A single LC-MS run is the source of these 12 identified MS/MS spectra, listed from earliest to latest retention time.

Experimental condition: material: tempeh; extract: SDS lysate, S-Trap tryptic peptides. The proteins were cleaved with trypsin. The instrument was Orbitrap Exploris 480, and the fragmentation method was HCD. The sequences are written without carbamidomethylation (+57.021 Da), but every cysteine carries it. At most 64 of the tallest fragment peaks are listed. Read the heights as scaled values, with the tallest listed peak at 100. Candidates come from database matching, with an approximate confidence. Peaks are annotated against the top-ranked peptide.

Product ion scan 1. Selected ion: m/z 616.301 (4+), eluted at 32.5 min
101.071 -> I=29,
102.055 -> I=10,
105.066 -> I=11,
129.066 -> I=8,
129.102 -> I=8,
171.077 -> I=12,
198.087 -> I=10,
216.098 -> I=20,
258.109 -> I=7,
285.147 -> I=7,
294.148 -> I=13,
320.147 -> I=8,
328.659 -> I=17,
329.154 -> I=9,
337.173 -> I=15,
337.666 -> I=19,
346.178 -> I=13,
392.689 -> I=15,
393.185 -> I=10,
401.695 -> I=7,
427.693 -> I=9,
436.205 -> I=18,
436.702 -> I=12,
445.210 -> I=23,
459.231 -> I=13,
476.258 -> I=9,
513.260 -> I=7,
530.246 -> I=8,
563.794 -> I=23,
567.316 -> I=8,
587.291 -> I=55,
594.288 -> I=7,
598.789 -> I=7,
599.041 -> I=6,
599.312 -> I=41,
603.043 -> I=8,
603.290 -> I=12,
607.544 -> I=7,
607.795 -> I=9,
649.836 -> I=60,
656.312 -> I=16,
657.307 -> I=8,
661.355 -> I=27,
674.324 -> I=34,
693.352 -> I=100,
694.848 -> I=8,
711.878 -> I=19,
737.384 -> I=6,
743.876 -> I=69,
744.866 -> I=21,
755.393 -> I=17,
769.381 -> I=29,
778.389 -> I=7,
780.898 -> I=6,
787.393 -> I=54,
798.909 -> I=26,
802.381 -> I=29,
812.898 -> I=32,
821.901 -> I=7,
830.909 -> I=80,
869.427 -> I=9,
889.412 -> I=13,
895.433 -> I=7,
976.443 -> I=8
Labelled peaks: 869.427 -> y9, 563.794 -> y11++ +TR, 599.312 -> y12++ +A, 649.836 -> y13++ +T, 693.352 -> y14++ +S, 743.876 -> y15++ +T, 787.393 -> y16++ +S, 830.909 -> y17++ +S, 459.231 -> b5, 587.291 -> b6 +Q, 294.148 -> b6++, 674.324 -> b7 +S, 337.666 -> b7++, 802.381 -> b8 +Q, 401.695 -> b8++, 889.412 -> b9 +S, 445.210 -> b9++, 976.443 -> b10 +S, 567.316 -> y12-CH4SO++, 661.355 -> y14-CH4SO++, 711.878 -> y15-CH4SO++, 755.393 -> y16-CH4SO++, 778.389 -> y16-H2O++, 798.909 -> y17-CH4SO++, 821.901 -> y17-H2O++, 285.147 -> b6-H2O++, 656.312 -> b7-H2O, 328.659 -> b7-H2O++, 329.154 -> b7-NH3++, 392.689 -> b8-H2O++, 393.185 -> b8-NH3++, 436.205 -> b9-H2O++, 436.702 -> b9-NH3++, 129.066 -> AG internal, 198.087 -> SQ-H2O internal, 216.098 -> SQ internal, 101.071 -> imm(Q)
Proposed peptide: ARGSSQSQSSTSTATRPGPAGM[Oxidation]APR
Reliability: secure, 98%
Runners-up: none found
Modifications: oxidation on M22; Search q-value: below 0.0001

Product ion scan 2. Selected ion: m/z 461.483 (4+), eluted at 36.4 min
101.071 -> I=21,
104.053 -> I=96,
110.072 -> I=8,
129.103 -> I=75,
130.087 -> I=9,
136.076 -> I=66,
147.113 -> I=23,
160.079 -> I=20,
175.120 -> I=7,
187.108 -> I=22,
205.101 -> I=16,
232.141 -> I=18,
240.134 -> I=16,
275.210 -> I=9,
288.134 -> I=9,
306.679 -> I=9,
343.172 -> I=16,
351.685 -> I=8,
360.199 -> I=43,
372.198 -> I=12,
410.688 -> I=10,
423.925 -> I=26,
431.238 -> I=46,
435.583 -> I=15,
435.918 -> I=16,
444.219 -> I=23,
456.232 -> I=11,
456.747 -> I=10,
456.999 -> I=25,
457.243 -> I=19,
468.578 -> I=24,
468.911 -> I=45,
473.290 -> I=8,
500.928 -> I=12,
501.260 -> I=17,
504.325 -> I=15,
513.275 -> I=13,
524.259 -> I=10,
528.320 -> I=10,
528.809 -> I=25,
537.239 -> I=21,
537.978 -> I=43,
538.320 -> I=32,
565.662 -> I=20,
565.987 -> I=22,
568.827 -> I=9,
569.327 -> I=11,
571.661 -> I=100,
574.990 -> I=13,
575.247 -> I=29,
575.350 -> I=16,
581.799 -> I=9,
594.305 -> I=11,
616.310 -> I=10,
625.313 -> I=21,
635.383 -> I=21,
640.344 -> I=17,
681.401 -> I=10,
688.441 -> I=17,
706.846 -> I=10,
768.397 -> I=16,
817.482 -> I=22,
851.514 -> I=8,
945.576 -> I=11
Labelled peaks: 175.120 -> y1 +R, 232.141 -> y2 +G, 360.199 -> y3 +Q, 431.238 -> y4 +A, 594.305 -> y5 +Y, 581.799 -> b10++, 625.313 -> b11++ +S, 706.846 -> b12++ +Y, 343.172 -> y3-NH3, 616.310 -> b11-H2O++, 187.108 -> a2, 101.071 -> imm(Q), 136.076 -> imm(Y)
Proposed peptide: DVKERAKDYGSYAQGR
Reliability: probable, 90%
Runners-up: none found
Modifications: none; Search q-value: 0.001
Further peaks fit a co-eluting peptide: MTARDPVQKELATQKK/4 at m/z 461.76, with 147.113 -> y1, 275.210 -> y2, 575.350 -> y5, 688.441 -> y6, 817.482 -> y7, 945.576 -> y8

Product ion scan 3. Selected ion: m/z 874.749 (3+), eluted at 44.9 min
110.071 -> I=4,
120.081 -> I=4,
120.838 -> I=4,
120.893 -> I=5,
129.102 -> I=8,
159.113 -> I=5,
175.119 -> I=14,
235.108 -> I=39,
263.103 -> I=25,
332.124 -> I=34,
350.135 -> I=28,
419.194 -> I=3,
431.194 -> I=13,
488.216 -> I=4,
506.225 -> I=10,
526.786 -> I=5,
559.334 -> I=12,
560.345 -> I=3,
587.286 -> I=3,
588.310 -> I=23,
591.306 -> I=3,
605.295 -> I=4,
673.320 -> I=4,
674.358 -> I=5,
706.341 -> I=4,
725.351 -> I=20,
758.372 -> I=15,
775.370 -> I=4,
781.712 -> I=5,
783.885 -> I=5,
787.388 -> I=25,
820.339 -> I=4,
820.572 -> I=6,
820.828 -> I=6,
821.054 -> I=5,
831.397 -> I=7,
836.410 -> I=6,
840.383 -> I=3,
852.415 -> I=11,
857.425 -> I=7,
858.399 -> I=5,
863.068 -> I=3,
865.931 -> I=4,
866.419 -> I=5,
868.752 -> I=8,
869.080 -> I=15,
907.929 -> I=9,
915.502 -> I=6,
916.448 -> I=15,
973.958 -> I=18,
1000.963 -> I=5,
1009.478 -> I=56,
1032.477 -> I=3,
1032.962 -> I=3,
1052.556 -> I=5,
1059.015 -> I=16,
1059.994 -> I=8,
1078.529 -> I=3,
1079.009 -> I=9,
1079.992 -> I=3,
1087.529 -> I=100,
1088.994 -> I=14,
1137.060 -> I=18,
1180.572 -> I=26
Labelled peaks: 175.119 -> y1 +R, 559.334 -> y4 +QQK, 674.358 -> y5 +D, 915.502 -> y7 +QL, 1052.556 -> y8 +H, 526.786 -> y8++, 591.306 -> y9++ +E, 783.885 -> y12++ +QQE, 852.415 -> y13++ +H, 916.448 -> y14++ +Q, 973.958 -> y15++ +D, 1009.478 -> y16++ +A, 1059.015 -> y17++ +V, 1087.529 -> y18++ +G, 1137.060 -> y19++ +V, 758.372 -> y19+++, 1180.572 -> y20++ +S, 787.388 -> y20+++, 836.410 -> y21+++ +F, 263.103 -> b2 +DF, 350.135 -> b3 +S, 506.225 -> b5 +VG, 605.295 -> b6 +V, 775.370 -> y12-NH3++, 907.929 -> y14-NH3++, 1000.963 -> y16-NH3++, 1079.009 -> y18-NH3++, 332.124 -> b3-H2O, 431.194 -> b4-H2O, 488.216 -> b5-H2O, 587.286 -> b6-H2O, 235.108 -> a2, 868.752 -> precursor-H2O+++, 869.080 -> precursor-NH3+++, 110.071 -> imm(H), 120.081 -> imm(F)
Proposed peptide: DFSVGVADQHQQEEHQLDQQKR
Reliability: secure, 99%
Runners-up: none found
Modifications: none; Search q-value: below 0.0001

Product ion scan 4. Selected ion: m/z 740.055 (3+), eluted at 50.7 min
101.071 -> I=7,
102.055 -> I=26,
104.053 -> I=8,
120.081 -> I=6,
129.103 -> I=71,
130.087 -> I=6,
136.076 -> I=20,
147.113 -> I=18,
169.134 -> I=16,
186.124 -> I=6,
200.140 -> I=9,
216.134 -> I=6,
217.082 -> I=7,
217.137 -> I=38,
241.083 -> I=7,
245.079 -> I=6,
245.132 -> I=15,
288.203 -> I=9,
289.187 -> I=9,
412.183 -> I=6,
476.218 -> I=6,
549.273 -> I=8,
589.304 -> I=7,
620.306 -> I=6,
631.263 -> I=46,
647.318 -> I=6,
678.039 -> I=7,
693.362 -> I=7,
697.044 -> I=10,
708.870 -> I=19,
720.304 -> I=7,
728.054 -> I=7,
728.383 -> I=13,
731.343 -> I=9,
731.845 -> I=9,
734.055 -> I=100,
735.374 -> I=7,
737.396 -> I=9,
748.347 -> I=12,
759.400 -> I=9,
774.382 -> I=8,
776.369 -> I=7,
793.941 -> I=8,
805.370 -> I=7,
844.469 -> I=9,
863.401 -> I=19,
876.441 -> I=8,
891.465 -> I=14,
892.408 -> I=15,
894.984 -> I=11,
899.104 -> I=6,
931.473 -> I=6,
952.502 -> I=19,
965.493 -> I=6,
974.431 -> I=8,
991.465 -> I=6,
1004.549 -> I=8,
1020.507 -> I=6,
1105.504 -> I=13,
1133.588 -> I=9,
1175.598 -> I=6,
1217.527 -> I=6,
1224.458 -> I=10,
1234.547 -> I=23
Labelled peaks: 147.113 -> y1 +K, 289.187 -> y3 +AA, 748.347 -> y8, 876.441 -> y9 +K, 1175.598 -> y12 +GEL, 737.396 -> y15++ +GKL, 793.941 -> y16++ +L, 844.469 -> y17++ +T, 894.984 -> y18++ +T, 952.502 -> y19++ +D, 678.039 -> y20+++ +K, 697.044 -> y21+++ +G, 965.493 -> b19++, 129.103 -> y1-H2O, 130.087 -> y1-NH3, 200.140 -> y2-H2O, 412.183 -> b4-H2O, 102.055 -> a1, 734.055 -> precursor-H2O+++
Proposed peptide: EGKDTTLGKLGELKDSAADAAK
Reliability: probable, 90%
Runners-up: none found
Modifications: none; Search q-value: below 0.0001

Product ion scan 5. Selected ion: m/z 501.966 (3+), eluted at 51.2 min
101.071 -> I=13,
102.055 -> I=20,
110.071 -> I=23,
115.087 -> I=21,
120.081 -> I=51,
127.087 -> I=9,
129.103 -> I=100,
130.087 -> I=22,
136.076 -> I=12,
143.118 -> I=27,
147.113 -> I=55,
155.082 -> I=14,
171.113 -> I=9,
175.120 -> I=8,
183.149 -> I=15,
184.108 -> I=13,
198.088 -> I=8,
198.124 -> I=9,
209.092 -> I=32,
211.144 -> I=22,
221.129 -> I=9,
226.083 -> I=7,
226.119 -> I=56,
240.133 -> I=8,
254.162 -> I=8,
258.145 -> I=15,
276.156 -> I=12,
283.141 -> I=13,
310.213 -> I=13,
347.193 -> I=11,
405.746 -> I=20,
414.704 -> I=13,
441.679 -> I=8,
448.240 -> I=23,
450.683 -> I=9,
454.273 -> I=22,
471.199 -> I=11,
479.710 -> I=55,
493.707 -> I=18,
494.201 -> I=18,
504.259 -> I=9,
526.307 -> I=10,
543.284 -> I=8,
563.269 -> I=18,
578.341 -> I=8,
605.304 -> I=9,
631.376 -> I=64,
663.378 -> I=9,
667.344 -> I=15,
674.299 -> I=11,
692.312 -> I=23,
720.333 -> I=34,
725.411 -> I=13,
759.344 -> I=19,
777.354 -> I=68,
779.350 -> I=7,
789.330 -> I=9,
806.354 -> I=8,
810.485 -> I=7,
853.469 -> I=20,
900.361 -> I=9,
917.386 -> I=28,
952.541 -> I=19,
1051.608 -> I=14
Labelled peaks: 175.120 -> y1 +R, 578.341 -> y4 +QKF, 725.411 -> y5 +F, 853.469 -> y6 +Q, 952.541 -> y7 +V, 1051.608 -> y8 +V, 526.307 -> y8++, 631.376 -> y10++ +PL, 226.119 -> b2-NH3, 310.213 -> PLV internal, 101.071 -> imm(Q), 120.081 -> imm(F)
Proposed peptide: NKPLVVQFQKFR
Reliability: secure, 99%
Runners-up: none found
Modifications: none; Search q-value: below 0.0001

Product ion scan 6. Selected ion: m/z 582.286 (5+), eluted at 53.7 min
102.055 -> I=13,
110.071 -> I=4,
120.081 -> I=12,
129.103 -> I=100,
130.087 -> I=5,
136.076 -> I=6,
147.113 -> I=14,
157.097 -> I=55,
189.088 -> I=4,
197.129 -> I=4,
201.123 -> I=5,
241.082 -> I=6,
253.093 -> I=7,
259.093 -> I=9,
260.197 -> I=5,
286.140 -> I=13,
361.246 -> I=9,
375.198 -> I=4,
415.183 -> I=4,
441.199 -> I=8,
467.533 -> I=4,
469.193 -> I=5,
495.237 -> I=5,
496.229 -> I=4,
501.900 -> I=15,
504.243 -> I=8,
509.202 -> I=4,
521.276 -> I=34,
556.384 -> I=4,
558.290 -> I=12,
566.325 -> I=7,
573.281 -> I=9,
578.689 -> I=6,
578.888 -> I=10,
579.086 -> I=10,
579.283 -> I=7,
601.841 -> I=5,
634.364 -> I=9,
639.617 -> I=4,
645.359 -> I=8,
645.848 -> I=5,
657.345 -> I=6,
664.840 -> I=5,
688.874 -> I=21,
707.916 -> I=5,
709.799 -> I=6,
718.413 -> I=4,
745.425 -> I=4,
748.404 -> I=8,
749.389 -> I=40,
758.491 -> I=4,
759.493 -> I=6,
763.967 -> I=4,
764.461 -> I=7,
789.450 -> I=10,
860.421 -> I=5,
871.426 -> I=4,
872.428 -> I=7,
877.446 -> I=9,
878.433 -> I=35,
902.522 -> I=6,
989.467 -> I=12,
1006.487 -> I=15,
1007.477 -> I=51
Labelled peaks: 147.113 -> y1 +K, 718.413 -> y7, 789.450 -> y8 +A, 902.522 -> y9 +I, 566.325 -> y12++ +ASA, 601.841 -> y13++ +A, 645.359 -> y14++ +S, 688.874 -> y15++ +S, 745.425 -> y16++ +I, 253.093 -> b2 +DH, 709.799 -> b13++, 129.103 -> y1-H2O, 130.087 -> y1-NH3, 201.123 -> y2-NH3, 578.689 -> precursor-H2O^5, 578.888 -> precursor-NH3^5, 102.055 -> imm(E), 110.071 -> imm(H), 579.086 -> precursor-NH3^5 13C, 579.283 -> precursor-NH3^5 13C2
Proposed peptide: DHDENTHGEKPSAISSAASAIADKAVSAK
Reliability: probable, 90%
Runners-up: none found
Modifications: none; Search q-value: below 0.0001

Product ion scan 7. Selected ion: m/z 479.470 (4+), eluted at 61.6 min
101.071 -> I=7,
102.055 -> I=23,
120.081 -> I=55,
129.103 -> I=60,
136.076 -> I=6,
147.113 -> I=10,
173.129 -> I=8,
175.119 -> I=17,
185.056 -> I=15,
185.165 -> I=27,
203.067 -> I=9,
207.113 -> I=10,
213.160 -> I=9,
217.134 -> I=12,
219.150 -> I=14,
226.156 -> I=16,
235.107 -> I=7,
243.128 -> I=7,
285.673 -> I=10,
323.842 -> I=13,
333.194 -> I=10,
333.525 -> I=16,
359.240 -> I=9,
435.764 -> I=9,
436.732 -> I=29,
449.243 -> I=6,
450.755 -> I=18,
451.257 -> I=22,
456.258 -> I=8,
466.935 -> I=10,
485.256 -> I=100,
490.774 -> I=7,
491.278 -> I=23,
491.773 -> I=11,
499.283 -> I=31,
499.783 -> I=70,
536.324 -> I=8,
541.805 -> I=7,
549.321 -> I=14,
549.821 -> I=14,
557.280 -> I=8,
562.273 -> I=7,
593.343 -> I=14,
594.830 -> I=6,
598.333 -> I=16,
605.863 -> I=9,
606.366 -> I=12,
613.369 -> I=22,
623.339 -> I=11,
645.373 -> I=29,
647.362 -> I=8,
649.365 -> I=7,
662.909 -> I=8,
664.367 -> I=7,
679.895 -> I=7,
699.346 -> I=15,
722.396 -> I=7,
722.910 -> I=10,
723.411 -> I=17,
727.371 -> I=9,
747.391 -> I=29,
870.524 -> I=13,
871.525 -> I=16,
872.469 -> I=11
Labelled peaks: 147.113 -> y1 +K, 333.194 -> y2 +W, 449.243 -> y6++, 557.280 -> y8++ +SE, 562.273 -> y13+++, 129.103 -> y1-H2O, 203.067 -> a2, 101.071 -> imm(Q), 102.055 -> imm(E)
Proposed peptide: DDDVKNDSELQHWWK
Reliability: probable, 90%
Runners-up: none found
Modifications: none; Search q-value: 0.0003

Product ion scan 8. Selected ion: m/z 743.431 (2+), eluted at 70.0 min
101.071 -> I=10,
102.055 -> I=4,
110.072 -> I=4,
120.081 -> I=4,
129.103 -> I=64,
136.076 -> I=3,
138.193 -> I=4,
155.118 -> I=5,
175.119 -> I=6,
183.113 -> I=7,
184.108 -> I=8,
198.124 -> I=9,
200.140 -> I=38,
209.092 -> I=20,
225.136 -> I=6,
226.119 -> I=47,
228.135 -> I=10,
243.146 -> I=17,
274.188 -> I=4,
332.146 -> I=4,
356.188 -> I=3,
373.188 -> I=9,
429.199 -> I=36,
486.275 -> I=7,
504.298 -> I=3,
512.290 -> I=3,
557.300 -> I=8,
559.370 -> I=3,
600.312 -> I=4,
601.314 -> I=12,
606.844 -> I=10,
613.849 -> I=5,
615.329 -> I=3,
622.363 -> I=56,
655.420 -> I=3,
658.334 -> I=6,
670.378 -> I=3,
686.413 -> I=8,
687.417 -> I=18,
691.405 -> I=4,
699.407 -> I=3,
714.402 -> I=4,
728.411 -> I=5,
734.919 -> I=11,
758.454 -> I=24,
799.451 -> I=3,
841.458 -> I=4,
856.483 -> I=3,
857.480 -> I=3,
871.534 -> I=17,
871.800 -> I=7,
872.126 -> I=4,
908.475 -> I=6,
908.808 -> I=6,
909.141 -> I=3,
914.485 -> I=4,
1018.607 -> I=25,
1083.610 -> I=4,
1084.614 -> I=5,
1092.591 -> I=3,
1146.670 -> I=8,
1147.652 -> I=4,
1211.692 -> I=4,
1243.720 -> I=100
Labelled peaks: 175.119 -> y1 +R, 687.417 -> y7, 758.454 -> y8 +A, 871.534 -> y9 +L, 1018.607 -> y10 +F, 1146.670 -> y11 +Q, 1243.720 -> y12 +P, 622.363 -> y12++, 686.413 -> y13++ +K, 243.146 -> b2 +NK, 615.329 -> b5 +PQF, 728.411 -> b6 +L, 799.451 -> b7 +A, 613.849 -> y12-NH3++, 225.136 -> b2-H2O, 226.119 -> b2-NH3, 734.919 -> precursor-NH3++, 373.188 -> PQF internal, 486.275 -> PQFL internal, 101.071 -> imm(Q), 120.081 -> imm(F)
Proposed peptide: NKPQFLAGAASLLR
Reliability: secure, 99%
Runners-up: none found
Modifications: none; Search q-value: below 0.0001

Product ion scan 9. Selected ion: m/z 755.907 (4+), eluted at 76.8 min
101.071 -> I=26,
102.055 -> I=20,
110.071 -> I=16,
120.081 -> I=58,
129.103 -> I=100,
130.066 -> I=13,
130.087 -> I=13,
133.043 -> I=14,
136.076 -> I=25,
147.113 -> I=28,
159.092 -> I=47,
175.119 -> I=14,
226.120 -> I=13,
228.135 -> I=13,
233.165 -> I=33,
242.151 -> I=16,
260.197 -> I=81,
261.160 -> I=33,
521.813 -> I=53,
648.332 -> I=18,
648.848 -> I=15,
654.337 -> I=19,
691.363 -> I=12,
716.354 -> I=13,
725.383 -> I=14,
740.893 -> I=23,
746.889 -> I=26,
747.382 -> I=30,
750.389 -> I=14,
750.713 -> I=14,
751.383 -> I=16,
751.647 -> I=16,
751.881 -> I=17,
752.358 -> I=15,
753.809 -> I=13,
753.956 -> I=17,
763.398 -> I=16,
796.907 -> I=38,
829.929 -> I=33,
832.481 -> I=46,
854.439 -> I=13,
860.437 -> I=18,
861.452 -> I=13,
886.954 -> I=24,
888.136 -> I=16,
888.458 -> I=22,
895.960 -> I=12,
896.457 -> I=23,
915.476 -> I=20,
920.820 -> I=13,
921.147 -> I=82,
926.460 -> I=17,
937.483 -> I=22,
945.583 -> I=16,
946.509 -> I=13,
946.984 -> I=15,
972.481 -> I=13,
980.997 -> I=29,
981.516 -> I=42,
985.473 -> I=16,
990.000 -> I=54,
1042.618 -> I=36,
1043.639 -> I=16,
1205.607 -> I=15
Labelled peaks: 147.113 -> y1 +K, 260.197 -> y2 +I, 832.481 -> y7, 1042.618 -> y9 +PL, 521.813 -> y9++, 920.820 -> y25+++, 261.160 -> b2 +FL, 796.907 -> b14++, 895.960 -> b16++ +PT, 990.000 -> b18++ +TS, 921.147 -> b25+++, 129.103 -> y1-H2O, 130.087 -> y1-NH3, 886.954 -> b16-H2O++, 937.483 -> b17-H2O++, 980.997 -> b18-H2O++, 233.165 -> a2, 751.647 -> precursor-NH3++++, 102.055 -> imm(E), 120.081 -> imm(F), 136.076 -> imm(Y), 896.457 -> b16++ 13C
Proposed peptide: FLVDKDGNVVDRYAPTTSPLSIEKDIK
Reliability: probable, 90%
Runners-up: none found
Modifications: none; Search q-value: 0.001

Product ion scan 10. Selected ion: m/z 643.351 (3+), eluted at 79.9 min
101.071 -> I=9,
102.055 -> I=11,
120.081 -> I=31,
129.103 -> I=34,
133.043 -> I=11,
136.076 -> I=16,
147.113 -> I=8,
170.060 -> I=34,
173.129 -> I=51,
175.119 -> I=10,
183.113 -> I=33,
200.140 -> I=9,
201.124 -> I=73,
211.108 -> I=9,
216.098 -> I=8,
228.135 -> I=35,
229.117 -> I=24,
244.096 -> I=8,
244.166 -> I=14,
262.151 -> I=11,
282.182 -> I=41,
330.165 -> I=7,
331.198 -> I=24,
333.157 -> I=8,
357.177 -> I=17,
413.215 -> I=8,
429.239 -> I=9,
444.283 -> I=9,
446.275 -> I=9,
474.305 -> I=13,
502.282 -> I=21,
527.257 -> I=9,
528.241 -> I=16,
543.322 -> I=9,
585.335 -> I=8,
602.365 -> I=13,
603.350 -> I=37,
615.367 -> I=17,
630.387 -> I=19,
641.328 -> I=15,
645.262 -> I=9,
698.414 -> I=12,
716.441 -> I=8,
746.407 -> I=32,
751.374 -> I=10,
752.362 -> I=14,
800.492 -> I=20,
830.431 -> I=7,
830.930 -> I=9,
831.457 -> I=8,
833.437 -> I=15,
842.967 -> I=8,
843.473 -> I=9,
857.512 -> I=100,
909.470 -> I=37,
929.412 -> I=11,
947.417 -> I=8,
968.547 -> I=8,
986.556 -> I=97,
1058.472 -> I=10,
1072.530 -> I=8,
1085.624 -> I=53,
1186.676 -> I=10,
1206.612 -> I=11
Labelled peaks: 175.119 -> y1 +R, 262.151 -> y2 +S, 474.305 -> y4 +LV, 603.350 -> y5 +E, 716.441 -> y6 +I, 831.457 -> y7 +D, 585.335 -> b5, 698.414 -> b6 +I, 102.055 -> imm(E)
Proposed peptide: VKDELILDGNDIELVSR
Reliability: probable, 90%
Runners-up: none found
Modifications: none; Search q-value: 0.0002

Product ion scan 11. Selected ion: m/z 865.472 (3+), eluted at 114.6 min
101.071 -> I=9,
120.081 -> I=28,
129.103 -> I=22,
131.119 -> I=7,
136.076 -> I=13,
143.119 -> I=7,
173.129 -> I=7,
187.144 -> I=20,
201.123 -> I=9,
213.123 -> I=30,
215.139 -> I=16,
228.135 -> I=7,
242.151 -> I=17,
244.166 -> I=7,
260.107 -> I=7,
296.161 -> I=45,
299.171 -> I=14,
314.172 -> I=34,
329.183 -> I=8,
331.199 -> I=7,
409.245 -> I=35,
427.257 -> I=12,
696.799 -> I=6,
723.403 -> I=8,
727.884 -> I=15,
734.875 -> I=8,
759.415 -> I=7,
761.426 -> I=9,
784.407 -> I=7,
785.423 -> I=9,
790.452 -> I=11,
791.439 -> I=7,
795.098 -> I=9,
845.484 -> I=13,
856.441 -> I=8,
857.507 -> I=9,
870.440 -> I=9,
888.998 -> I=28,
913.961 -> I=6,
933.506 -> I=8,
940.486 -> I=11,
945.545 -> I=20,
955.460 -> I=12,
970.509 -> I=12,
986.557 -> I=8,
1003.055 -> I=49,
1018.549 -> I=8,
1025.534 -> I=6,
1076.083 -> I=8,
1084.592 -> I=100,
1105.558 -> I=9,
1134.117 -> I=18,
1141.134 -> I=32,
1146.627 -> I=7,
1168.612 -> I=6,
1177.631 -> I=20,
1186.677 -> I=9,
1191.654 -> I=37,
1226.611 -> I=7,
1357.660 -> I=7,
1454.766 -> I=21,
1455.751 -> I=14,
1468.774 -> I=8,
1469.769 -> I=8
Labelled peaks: 331.199 -> y5++, 790.452 -> y6 +E, 1018.549 -> y8 +LD, 888.998 -> y16++, 945.545 -> y17++ +L, 1003.055 -> y18++ +D, 1084.592 -> y19++ +Y, 1141.134 -> y20++ +L, 1191.654 -> y21++ +T, 213.123 -> b2 +[Acetyl]-AV, 314.172 -> b3 +T, 427.257 -> b4 +L, 845.484 -> b16++, 1076.083 -> y19-NH3++, 296.161 -> b3-H2O, 409.245 -> b4-H2O, 173.129 -> VT-CO internal, 187.144 -> TL-CO internal, 201.123 -> VT internal, 215.139 -> TL internal, 329.183 -> ASGL internal, 136.076 -> imm(Y)
Proposed peptide: [Acetyl]-AVTLYDLSSASGLKKLDEYLLPR
Reliability: probable, 90%
Runners-up: none found
Modifications: acetylation on the N-terminus; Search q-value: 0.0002

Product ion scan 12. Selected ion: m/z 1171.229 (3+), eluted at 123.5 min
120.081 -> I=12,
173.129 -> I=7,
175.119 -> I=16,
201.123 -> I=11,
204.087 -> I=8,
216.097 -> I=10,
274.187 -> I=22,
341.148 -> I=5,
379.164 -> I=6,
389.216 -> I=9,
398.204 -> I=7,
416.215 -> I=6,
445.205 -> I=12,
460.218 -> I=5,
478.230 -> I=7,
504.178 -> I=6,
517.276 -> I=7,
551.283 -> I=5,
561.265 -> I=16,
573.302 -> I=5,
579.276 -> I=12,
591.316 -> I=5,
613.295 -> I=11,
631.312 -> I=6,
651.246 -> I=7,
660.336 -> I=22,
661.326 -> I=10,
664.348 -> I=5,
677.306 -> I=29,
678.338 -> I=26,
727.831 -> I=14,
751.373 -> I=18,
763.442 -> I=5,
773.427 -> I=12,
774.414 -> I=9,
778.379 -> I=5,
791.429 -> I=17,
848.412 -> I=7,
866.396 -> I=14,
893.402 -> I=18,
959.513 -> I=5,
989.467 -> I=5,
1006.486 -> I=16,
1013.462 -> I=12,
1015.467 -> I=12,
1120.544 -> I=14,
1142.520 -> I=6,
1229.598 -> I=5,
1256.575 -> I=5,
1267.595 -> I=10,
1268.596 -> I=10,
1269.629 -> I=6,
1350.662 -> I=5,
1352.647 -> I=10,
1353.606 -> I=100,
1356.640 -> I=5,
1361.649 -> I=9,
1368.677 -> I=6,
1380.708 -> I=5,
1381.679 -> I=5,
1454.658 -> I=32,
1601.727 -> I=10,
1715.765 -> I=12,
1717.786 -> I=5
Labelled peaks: 175.119 -> y1 +R, 274.187 -> y2 +V, 389.216 -> y3 +D, 517.276 -> y4 +Q, 664.348 -> y5 +F, 751.373 -> y6 +S, 866.396 -> y7 +D, 1013.462 -> y8 +F, 1142.520 -> y9 +E, 1256.575 -> y10 +N, 1353.606 -> y11 +P, 677.306 -> y11++, 1454.658 -> y12 +T, 727.831 -> y12++, 1601.727 -> y13 +F, 1715.765 -> y14 +N, 201.123 -> b2 +SL, 416.215 -> b4 +SQ, 579.276 -> b5 +Y, 678.338 -> b6 +V, 791.429 -> b7 +L, 959.513 -> b9 +PA, 398.204 -> b4-H2O, 561.265 -> b5-H2O, 660.336 -> b6-H2O, 661.326 -> b6-NH3, 773.427 -> b7-H2O, 774.414 -> b7-NH3, 173.129 -> a2, 551.283 -> a5, 216.097 -> SQ internal, 341.148 -> PNE internal, 379.164 -> SQY internal, 445.205 -> PAFE internal, 460.218 -> NFTP internal, 478.230 -> SQYV internal, 631.312 -> PAFESV internal, 120.081 -> imm(F)
Proposed peptide: SLSQYVLPAFESVFDLNFTPNEFDSFQDVR
Reliability: secure, 99%
Runners-up: none found
Modifications: none; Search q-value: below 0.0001